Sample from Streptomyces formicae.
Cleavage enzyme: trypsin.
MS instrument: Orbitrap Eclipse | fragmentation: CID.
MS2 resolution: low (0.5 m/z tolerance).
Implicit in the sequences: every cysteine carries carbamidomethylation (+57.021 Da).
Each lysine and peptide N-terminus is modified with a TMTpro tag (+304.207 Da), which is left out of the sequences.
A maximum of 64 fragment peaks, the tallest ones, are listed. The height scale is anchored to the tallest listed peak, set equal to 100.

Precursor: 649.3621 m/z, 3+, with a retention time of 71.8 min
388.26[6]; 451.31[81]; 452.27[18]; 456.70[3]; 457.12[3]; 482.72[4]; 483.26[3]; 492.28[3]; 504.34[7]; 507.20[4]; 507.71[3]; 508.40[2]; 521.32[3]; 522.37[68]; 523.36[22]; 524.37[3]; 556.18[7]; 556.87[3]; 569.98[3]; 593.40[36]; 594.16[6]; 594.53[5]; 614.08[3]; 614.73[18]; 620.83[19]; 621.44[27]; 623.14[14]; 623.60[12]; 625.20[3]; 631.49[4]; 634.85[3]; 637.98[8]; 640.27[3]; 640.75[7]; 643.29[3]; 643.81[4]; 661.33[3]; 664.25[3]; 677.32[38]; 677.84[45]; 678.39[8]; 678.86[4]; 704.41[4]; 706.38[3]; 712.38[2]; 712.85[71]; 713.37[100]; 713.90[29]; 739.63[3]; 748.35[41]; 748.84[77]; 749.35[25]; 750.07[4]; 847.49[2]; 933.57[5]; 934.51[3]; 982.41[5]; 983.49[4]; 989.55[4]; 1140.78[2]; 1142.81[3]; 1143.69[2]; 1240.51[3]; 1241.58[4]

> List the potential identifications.
#1 GFEGTSVEEIAAK - very strong

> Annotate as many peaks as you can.
451.31 y1, 452.27 y1 13C, 504.34 y2-H2O, 522.37 y2, 523.36 y2 13C, 593.40 y3, 620.83 b9++, 677.84 b10++, 706.38 y4, 712.85 b11++, 748.84 b12++, 982.41 b7, 983.49 b7 13C, 1240.51 b9

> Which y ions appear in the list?
y1, y2, y3 and y4.

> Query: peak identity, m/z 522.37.
The peak at m/z 522.37 comes from y2, that is, the last 2 residues (AK), charge 1+.

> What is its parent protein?
Transcriptional regulator, TetR family (KY5_3332, A0A291Q976), residues 50 to 62; number of other genes with the same peptide: 1.

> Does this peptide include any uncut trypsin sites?
Zero.